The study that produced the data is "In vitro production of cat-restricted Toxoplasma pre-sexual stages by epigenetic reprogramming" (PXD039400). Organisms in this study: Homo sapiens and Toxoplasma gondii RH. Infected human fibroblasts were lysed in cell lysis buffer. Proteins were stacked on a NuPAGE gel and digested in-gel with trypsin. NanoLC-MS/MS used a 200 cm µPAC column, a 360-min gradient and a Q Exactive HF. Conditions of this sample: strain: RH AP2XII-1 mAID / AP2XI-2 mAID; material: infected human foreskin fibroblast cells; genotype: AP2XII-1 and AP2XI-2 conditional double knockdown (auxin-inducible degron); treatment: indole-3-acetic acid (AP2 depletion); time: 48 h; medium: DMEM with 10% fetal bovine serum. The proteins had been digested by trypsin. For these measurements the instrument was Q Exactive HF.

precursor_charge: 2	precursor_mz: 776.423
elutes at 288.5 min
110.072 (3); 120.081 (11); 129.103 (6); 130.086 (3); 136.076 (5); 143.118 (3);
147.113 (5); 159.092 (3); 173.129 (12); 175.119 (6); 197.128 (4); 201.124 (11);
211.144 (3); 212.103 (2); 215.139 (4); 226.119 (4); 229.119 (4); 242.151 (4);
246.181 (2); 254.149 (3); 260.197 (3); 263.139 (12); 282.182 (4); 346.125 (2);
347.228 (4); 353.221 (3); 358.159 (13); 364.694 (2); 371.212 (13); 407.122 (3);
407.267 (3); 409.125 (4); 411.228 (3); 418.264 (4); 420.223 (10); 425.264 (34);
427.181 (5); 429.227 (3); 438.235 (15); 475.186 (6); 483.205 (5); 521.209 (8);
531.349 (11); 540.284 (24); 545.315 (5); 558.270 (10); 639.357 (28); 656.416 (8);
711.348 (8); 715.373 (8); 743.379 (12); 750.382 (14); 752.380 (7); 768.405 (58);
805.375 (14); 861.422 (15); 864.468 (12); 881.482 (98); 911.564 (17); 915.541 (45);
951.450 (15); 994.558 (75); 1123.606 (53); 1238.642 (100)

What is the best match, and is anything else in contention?
SLLDELLEVDHIR
How sure: 0.99
Also possible: none found

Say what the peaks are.
175.119  y1
425.264  y3
540.284  y4
639.357  y5
768.405  y6
881.482  y7
994.558  y8
1123.606  y9
1238.642  y10
201.124  b2
429.227  b4
558.270  b5
750.382  y6-H2O
864.468  y7-NH3
411.228  b4-H2O
173.129  a2
229.119  int LD
358.159  int LDE
110.072  Imm-H

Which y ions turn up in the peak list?
y1, y3, y4, y5, y6, y7, y8, y9 and y10.